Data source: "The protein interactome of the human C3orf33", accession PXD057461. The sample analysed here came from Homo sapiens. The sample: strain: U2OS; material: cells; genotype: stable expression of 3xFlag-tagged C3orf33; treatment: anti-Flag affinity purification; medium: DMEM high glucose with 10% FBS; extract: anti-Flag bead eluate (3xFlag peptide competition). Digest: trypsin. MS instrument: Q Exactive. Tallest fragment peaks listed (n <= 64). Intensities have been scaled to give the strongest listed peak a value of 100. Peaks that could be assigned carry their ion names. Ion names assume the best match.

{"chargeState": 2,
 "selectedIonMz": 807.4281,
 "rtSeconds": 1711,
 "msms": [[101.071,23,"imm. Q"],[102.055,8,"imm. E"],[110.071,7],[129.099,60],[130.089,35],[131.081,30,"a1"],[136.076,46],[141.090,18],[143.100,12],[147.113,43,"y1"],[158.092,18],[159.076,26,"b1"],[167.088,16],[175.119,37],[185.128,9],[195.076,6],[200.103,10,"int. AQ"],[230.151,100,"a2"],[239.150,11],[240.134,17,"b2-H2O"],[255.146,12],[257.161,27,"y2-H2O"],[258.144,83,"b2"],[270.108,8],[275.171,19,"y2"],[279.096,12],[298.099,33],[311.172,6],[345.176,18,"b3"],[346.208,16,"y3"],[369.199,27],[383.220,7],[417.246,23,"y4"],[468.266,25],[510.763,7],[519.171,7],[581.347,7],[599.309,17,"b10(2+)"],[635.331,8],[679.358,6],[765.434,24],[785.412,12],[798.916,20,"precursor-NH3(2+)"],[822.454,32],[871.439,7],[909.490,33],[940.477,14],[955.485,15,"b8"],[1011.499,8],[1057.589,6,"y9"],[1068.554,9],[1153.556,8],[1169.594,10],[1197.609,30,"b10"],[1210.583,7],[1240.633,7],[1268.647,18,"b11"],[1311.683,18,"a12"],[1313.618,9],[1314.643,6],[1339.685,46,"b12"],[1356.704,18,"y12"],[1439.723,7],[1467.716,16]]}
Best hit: [+57.0215]-TVSPDRLELEAAQK
P(correct): 80%
Not ruled out: other (prob. 20%)